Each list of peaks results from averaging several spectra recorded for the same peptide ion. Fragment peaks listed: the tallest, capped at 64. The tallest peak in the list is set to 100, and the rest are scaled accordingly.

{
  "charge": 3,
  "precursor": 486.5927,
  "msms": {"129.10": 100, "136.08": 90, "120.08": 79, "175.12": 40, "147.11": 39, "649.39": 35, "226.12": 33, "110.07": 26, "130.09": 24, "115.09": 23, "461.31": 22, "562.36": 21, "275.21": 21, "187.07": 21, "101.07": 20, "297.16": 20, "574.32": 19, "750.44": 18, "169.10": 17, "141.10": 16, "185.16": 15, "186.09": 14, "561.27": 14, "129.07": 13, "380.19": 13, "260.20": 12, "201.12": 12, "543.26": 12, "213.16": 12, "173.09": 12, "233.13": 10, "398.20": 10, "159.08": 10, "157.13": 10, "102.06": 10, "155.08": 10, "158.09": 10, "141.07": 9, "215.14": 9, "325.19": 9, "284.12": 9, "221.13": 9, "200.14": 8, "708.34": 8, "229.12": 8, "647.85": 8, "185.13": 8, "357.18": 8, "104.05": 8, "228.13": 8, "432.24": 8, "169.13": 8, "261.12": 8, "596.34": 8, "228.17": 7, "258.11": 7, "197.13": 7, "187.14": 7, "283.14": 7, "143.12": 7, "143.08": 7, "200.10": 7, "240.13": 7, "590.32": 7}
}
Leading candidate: YPQATFTSTSVKK
Reliability: secure, 99%
Modified residues: none
Formula: C66H104N16O21
Explained intensity: 53%
Bonds covered: 9 of 12
From protein: Protein YceI (yceI, P0A8X2)
Taxon: Escherichia coli
Residues whose order the peaks leave open: Q3-T5, S10-V11
Assignments:
| m/z | ion |
|---|---|
| 101.07 | imm. Q |
| 120.08 | imm. F |
| 129.10 | y1-H2O |
| 130.09 | y1-NH3 |
| 136.08 | imm. Y |
| 147.11 | y1 |
| 233.13 | a2 |
| 261.12 | b2 |
| 275.21 | y2 |
| 297.16 | PQA internal |
| 325.19 | y6²⁺ |
| 398.20 | PQAT internal |
| 432.24 | y12³⁺ |
| 461.31 | y4 |
| 543.26 | b5-H2O |
| 561.27 | b5 |
| 562.36 | y5 |
| 590.32 | y11-H2O²⁺ |
| 647.85 | y12²⁺ |
| 649.39 | y6 |
| 708.34 | b6 |
| 750.44 | y7 |

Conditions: The sample was sourced from Escherichia coli. Fragmentation: HCD.